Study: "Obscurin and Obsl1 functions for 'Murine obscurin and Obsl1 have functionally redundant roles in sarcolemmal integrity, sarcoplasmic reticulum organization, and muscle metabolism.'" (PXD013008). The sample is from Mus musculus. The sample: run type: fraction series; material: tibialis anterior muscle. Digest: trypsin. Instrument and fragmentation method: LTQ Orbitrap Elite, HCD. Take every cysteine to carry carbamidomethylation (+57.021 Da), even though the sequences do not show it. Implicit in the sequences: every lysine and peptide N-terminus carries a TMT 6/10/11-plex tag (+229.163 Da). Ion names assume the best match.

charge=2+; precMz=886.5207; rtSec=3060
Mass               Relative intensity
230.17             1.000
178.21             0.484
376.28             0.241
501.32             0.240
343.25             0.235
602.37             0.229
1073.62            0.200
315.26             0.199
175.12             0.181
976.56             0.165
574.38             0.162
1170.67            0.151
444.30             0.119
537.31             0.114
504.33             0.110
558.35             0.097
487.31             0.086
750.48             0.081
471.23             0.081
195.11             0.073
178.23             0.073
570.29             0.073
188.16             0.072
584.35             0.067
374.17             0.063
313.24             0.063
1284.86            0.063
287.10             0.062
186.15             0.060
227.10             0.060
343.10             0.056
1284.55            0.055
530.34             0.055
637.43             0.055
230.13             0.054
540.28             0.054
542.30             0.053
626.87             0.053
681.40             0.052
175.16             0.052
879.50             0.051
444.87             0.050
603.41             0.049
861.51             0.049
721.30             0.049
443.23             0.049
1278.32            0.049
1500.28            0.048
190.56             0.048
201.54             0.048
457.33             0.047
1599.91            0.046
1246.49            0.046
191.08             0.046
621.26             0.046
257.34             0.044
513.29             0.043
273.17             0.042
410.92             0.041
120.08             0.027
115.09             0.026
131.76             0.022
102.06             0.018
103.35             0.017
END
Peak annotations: [(230.17, "intact tag"), (376.28, "y1"), (501.32, "b3"), (343.25, "b1"), (602.37, "b4"), (1073.62, "y7"), (315.26, "a1"), (976.56, "y6"), (574.38, "a4"), (1170.67, "y8"), (444.30, "b2"), (537.31, "y7++"), (504.33, "y2"), (487.31, "y2-NH3"), (750.48, "y4"), (570.29, "PPEFV internal"), (584.35, "b4-H2O"), (374.17, "PEF internal"), (603.41, "y3"), (861.51, "y5-H2O"), (120.08, "imm. F"), (102.06, "imm. E")]
ID: ITGTPPPEFVQK (almost certain, 99%)
Modifications: only the fixed ones; Formula: C77[13C]8H136N16[15N]2O22; Error: -1.0 ppm; Matched intensity: 57%; Bonds covered: 10 of 11; Protein: Mitogen-activated protein kinase 12 (Mapk12, O08911); Position in protein: 241-252; Taxon: Mus musculus; Order taken from the database: P7-E8